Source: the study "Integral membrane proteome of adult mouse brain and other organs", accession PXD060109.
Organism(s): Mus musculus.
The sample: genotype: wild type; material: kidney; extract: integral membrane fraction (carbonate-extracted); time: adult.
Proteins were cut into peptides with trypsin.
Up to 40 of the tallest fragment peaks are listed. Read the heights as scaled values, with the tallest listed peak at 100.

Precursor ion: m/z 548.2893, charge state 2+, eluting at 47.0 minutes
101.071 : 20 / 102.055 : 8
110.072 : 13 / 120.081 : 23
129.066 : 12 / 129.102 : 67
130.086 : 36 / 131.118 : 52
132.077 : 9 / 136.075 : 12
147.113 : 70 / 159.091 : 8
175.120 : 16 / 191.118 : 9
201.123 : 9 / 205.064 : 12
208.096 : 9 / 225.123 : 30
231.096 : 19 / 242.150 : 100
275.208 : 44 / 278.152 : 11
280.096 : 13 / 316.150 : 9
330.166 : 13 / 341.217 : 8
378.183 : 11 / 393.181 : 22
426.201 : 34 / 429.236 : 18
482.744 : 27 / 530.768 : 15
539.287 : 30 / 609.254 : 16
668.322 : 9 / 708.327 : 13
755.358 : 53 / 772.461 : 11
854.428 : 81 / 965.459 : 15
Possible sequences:
1. IQVSELC[Trioxidation]KK	fairly confident, 90%
Modified residues: trioxidation on C7; Elemental formula: C45H82N12O17S; Backbone bonds with an ion: 7 of 8; Protein match: Golgi apparatus protein 1 (Glg1, Q61543); Residues: 281-289; Protein's organism: Mus musculus; Neutral mass: 1094.564 Da; Order not shown by the fragments: I1-Q2
Annotated peaks: 101.071 is immonium Q, 102.055 is immonium E, 129.102 is y1-H2O, 130.086 is y1-NH3, 147.113 is y1, 225.123 is b2-NH3, 242.150 is b2, 275.208 is y2, 280.096 is C[Trioxidation]K internal, 316.150 is VSE internal, 330.166 is SEL internal, 341.217 is b3, 378.183 is y6++, 393.181 is LC[Trioxidation]K internal, 426.201 is y3, 429.236 is VSEL internal, 482.744 is y8-H2O++, 539.287 is y4, 668.322 is y5, 755.358 is y6, 854.428 is y7, 965.459 is y8-NH3